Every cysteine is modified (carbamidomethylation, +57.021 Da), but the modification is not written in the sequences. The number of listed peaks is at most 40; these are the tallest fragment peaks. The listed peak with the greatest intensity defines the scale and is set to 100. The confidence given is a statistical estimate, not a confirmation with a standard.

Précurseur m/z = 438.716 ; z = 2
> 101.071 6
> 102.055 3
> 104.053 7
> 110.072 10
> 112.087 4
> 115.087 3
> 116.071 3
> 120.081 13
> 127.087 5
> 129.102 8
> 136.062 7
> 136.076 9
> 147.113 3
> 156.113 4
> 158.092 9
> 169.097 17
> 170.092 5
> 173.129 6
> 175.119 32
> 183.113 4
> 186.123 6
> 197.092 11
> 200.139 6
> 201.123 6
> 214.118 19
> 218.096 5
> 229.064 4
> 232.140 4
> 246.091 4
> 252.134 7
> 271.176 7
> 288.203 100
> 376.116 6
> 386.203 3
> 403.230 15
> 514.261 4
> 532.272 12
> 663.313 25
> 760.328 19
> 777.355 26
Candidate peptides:
1. VNMEDLR, almost certain, 99%
Modifications: none | Molecular formula: C35H61N11O13S | Theoretical neutral mass: 875.4171 Da | Explained intensity: 71% | Bonds covered: 6 of 6 | Order not shown by the fragments: none
Annotation: 175.119 (y1), 288.203 (y2), 403.230 (y3), 532.272 (y4), 663.313 (y5), 777.355 (y6), 214.118 (b2), 158.092 (y1-17), 271.176 (y2-17), 386.203 (y3-17), 514.261 (y4-18), 760.328 (y6-17), 197.092 (b2-17), 186.123 (a2), 218.096 (internal NM-28), 246.091 (internal NM), 376.116 (internal MED), 102.055 (imm. E), 104.053 (imm. M), 112.087 (imm. R-17)

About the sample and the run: The sample analysed here came from Mus musculus. The sample: strain: C57BL/6J; material: hippocampus; time: 7 days after status epilepticus induction. Proteolysis was carried out with trypsin. The mass spectrometer used for acquisition was Q Exactive.